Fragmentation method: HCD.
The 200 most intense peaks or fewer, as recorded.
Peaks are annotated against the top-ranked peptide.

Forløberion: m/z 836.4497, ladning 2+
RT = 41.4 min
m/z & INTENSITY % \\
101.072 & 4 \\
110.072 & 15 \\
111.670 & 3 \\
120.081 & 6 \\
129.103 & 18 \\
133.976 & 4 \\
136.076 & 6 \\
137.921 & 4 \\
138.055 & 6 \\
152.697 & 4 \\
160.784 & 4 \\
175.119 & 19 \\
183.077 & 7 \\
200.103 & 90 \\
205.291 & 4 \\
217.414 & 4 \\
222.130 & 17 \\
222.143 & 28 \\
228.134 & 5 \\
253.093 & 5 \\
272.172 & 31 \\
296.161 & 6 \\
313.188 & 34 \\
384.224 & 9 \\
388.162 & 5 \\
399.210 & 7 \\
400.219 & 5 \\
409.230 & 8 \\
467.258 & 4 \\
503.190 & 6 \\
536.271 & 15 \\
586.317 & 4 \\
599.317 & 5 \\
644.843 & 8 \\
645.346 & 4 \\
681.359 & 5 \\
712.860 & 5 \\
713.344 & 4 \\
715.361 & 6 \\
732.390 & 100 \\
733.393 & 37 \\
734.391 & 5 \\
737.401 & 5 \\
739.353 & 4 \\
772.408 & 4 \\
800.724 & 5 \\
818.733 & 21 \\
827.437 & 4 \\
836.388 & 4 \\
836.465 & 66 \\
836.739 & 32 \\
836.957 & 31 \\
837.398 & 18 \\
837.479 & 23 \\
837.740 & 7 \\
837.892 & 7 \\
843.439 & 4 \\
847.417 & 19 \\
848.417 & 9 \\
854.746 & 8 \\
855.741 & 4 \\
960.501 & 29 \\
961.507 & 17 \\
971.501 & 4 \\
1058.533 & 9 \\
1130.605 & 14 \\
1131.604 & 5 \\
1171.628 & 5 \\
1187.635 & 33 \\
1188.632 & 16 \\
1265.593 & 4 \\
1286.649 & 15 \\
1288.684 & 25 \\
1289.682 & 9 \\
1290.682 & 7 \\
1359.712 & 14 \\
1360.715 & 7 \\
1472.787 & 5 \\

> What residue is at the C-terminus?
R = arginine.

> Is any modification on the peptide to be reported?
No modification to report.

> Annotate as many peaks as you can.
y1 +R at 175.119, y3 +SH at 399.210, y4 +H at 536.271, y6 +PV at 732.390, y7 +D at 847.417, y8 +I at 960.501, y10 +GI at 1130.605, y11 +G at 1187.635, y12 +T at 1288.684, y12++ at 644.843, y13 +A at 1359.712, y14 +I at 1472.787, b2 +AQ at 200.103, b3 +I at 313.188, b4 +A at 384.224, b7 +TGG at 599.317, y6-NH3 at 715.361, b2-NH3 at 183.077, b3-NH3 at 296.161, b5-H2O at 467.258, p-H2O++ at 827.437, internal-GGI at 228.134, immonium Q at 101.072, immonium H at 110.072, y12++ 13C at 645.346, y6 13C at 733.393, y6 13C2 at 734.391, y7 13C at 848.417, y8 13C at 961.507, y10 13C at 1131.604, y11 13C at 1188.632, y12 13C at 1289.682, y12 13C2 at 1290.682, y13 13C at 1360.715

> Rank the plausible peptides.
AQIATGGIIDPVHSHR
P(correct): 99%

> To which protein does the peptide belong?
Plectin (PLEC, Q15149), residues 3604 to 3619 (other genes whose proteins hold it: 1).

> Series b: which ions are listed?
b2, b3, b4 and b7.

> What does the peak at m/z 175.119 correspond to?
The peak at m/z 175.119 is y1: the last residue (R), charge 1+.